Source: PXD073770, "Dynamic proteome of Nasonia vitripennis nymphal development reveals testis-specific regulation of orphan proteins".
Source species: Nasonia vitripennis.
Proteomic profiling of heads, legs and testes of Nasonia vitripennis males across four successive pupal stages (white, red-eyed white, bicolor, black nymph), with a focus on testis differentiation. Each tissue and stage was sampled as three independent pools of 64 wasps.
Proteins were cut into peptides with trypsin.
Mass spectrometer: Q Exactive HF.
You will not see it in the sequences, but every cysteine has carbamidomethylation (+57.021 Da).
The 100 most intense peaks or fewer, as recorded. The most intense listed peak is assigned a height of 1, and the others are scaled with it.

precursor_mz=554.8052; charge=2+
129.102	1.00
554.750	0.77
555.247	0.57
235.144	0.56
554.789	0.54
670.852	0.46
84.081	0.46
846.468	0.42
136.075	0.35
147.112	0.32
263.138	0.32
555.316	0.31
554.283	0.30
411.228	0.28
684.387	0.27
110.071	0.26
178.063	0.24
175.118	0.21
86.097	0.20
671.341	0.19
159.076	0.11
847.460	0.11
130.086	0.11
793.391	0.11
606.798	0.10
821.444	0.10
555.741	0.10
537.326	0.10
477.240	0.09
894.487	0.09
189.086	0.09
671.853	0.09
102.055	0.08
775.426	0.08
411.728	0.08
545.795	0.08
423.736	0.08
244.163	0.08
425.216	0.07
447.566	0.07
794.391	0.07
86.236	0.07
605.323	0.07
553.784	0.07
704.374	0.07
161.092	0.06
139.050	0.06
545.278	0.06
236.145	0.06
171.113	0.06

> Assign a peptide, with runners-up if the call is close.
TSVHFHRPK 99%

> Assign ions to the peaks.
y1+ 147.112
y2+ 244.163
y4+ 537.326
y5+ 684.387
y6+ 821.444
y6++ 411.228
b2+ 189.086
b4+ 425.216
y1-H2O+ 129.102
y1-NH3+ 130.086
a2+ 161.092
prec-H2O++ 545.795
immonium K-NH3 84.081
immonium H 110.071
y6++ isotope 411.728

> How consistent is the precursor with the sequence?
Calculated m/z 554.8042 implies an error of +1.9 ppm.

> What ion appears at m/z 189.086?
The peak at m/z 189.086 is assigned to b2+, which represents the first 2 residues (TS), charge 1+.

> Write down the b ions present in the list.
b2 and b4.

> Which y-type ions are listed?
y1, y2, y4, y5 and y6.